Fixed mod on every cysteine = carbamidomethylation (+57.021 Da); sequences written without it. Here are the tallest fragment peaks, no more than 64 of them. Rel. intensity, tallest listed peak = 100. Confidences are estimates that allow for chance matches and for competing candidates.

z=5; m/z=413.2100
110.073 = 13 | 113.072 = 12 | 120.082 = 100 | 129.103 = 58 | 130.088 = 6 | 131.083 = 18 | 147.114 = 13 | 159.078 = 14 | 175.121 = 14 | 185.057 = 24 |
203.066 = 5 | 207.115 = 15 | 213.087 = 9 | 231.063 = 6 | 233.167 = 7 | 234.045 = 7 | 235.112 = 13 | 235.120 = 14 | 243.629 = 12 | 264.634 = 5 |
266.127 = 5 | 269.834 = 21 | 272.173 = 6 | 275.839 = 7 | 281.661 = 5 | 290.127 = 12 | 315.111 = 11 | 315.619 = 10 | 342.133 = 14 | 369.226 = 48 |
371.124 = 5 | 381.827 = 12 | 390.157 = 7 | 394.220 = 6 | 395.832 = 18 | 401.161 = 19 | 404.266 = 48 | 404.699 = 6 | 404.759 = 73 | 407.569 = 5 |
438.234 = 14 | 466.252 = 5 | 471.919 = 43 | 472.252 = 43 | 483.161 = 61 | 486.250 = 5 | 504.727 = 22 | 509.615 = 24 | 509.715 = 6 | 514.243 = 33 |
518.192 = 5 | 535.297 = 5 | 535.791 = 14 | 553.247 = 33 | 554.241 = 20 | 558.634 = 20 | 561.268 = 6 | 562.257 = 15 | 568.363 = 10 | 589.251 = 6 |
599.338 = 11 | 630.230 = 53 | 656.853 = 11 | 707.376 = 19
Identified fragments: 175.12 is y1+ +R; 272.17 is y2+ +P; 369.23 is y3+ +P; 568.36 is y5+ +AK; 275.84 is y7+++ +EK; 535.30 is y9++ +ED; 599.34 is y10++ +K; 656.85 is y11++ +D; 438.23 is y11+++; 707.38 is y12++ +T; 471.92 is y12+++; 509.62 is y13+++ +L; 558.63 is y14+++ +F; 159.08 is b2+ +GT; 371.12 is b4-H2O+; 518.19 is b5-H2O+; 553.25 is b10-NH3++; 131.08 is a2+; 120.08 is Imm-F; 472.25 is y12+++ isotope
Proposed sequence: GTDDFLTDKEDEKAKPPR
Confidence in the match: confident, 99%
Alternatives: none found
Modified residues: none | Molecular formula: C88H140N24O33 | Theoretical neutral mass: 2061.0015 Da | Precursor mass error: +5.9 ppm | Source protein: Surfeit locus protein 2 (SURF2, Q15527) | Taxon: Homo sapiens

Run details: Sample source (organism): Homo sapiens. Fragmentation method: HCD.